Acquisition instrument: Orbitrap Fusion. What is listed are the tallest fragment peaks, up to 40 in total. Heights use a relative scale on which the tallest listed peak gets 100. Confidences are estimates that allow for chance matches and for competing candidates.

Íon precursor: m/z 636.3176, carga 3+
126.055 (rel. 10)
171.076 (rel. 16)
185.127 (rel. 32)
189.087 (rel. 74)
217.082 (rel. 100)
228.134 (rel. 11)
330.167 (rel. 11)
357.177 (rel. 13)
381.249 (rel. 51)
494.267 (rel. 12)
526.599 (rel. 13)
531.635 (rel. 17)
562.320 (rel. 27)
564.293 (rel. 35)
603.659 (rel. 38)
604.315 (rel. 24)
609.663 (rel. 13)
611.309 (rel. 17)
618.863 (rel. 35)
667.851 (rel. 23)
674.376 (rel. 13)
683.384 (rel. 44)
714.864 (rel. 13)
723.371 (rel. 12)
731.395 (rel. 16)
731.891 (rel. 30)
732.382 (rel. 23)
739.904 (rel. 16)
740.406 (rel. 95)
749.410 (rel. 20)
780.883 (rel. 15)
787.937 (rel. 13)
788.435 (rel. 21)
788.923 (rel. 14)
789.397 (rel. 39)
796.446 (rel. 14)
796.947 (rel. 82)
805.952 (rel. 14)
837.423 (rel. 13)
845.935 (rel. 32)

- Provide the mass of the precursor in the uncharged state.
  1905.931 Da, where the mass equals 3 times (m/z − 1.00728).

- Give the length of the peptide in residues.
  Number of residues: 15.

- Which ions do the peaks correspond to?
  185.13 (y1) | 189.09 (a2) | 217.08 (b2) | 228.13 (internal LN) | 330.17 (b3) | 357.18 (internal ELN) | 381.25 (y3) | 494.27 (y8-98(2+)) | 526.60 (y12(3+)) | 562.32 (y9-98(2+)) | 564.29 (y13(3+)) | 603.66 (prec-98(3+)) | 611.31 (y9(2+)) | 618.86 (y10-98(2+)) | 667.85 (y10(2+)) | 683.38 (y11-98(2+)) | 714.86 (b12-98(2+)) | 723.37 (y11-18(2+)) | 740.41 (y12-98(2+)) | 780.88 (y12-17(2+)) | 789.40 (y12(2+)) | 796.95 (y13-98(2+)) | 837.42 (y13-17(2+)) | 845.94 (y13(2+))

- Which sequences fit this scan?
  * SELNEIK(+8)ENQR(+10)S(ph)PVR(+10) | 0.99